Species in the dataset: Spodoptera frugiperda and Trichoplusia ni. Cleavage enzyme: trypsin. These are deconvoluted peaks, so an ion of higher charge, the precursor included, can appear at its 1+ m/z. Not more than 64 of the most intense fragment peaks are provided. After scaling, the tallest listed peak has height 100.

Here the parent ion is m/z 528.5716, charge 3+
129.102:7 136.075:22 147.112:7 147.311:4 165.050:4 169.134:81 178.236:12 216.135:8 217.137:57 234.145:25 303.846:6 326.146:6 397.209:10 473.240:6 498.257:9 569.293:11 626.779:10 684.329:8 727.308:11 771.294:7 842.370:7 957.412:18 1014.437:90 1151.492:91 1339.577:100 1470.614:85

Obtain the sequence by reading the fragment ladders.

Precursor record: m/z 528.5716 | charge 3+ | neutral mass 1582.693 Da.

Start at 19.018 (water plus a proton) and follow the y series from the C-terminus:
y1 147.112: +128.094 = K
y2 234.145: +87.033 = S
y3 397.209: +163.064 = Y
y4 498.257: +101.048 = T
y5 569.293: +71.036 = A
y6 684.329: +115.036 = D
y 957.412: +273.083 = residues left unassigned
y 1014.437: +57.025 = G
y 1151.492: +137.055 = H
y 1339.577: +188.085 = possibly S + T (order not shown)
y 1470.614: +131.037 = M
From: last y ion; to: whole peptide (MH+); difference: 113.09 = L/I

Combined: LM[gap 188.085]HG[gap 273.083]DATYSK. These steps give only the mass of each gap. Read L as L or I.

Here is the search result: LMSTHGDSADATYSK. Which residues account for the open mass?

188.085 Da is ST, whose residues add up to 188.080.
273.083 Da is DSA, whose residues add up to 273.096.
The whole peptide comes to 1582.693 Da, against 1582.693 measured.

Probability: 0.95
Alternatives: LM(ox)ATHGDSADATYSK, probability 0.05
Fragment annotation, assuming the first: 1339.577 y(13) | 1151.492 y(11) | 1014.437 y(10) | 1470.614 y(14) | 217.137 a(2) | 234.145 y(2) | 136.075 immonium Y | 957.412 y(9) | 569.293 y(5) | 727.308 y(14)-17^2 | 626.779 y(12)^2 | 397.209 y(3) | 498.257 y(4) | 684.329 y(6) | 216.135 y(2)-18 | 147.112 y(1) | 129.102 y(1)-18 | 326.146 STH internal